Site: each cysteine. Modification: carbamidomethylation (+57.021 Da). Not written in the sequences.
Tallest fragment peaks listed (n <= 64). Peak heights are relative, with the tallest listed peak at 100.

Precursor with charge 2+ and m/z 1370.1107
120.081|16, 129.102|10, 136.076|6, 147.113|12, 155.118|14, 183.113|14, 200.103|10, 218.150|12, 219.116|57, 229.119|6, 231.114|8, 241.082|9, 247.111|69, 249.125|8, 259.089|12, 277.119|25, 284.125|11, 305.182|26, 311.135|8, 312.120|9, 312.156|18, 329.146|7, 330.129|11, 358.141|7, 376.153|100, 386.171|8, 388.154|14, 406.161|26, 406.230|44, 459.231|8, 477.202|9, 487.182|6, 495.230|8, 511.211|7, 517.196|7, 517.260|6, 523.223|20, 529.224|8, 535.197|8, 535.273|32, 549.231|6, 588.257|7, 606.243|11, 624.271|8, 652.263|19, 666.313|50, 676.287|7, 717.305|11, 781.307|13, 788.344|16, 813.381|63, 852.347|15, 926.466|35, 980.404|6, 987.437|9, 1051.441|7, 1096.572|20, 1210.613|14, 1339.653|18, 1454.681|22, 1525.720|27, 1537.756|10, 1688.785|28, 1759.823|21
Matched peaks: 376.153 [b3]; 247.111 [b2]; 813.381 [y7]; 219.116 [a2]; 666.313 [y6]; 406.230 [y4]; 926.466 [y8]; 535.273 [y5]; 1688.785 [y15]; 1525.720 [y14]; 305.182 [y3]; 406.161 [int. EFE]; 277.119 [int. EF]; 1454.681 [y13]; 1759.823 [y16]; 523.223 [b4]; 1096.572 [y10]; 652.263 [b5]; 1339.653 [y12]; 312.156 [b3-64]; 788.344 [b7-64]; 120.081 [Imm-F]; 852.347 [b7]; 1210.613 [y11]; 183.113 [b2-64]; 781.307 [b6]; 147.113 [y1]; 218.150 [y2]; 717.305 [b6-64]; 330.129 [int. EEA]; 129.102 [y1-18]; 200.103 [int. AQ]; 312.120 [int. EEA-18]; 987.437 [b9-64]; 477.202 [int. FEEA]; 624.271 [a5]; 249.125 [int. EF-28]; 311.135 [int. EAQ-18]; 495.230 [a4]; 358.141 [b3-18]; 1051.441 [b9]; 329.146 [int. EAQ]; 517.260 [y5-18]; 136.076 [Imm-Y]; 229.119 [int. VE]; 980.404 [b8]
Likeliest peptide: M(+15.99)VEFEEAQAYADENGLLFMETSAK
Estimated confidence: 0.99
Mods: oxidation on M1 | Calculated mass: 2738.2091 Da | Precursor error: -0.8 ppm | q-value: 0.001 | Precursor neutral mass: 2738.207 Da | Stretches of unproven order: M1-V2, G15-L16

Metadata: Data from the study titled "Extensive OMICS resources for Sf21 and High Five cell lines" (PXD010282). Species in the dataset: Spodoptera frugiperda and Trichoplusia ni. Recorded for this sample: strain: Sf21; material: cells; extract: tryptic peptides, high pH reversed-phase prefractionated; method: MaxQuant Andromeda peak list, HCD FTMS. Enzyme: trypsin. Processing: isotope clusters collapsed and converted to charge 1; other peaks left as measured.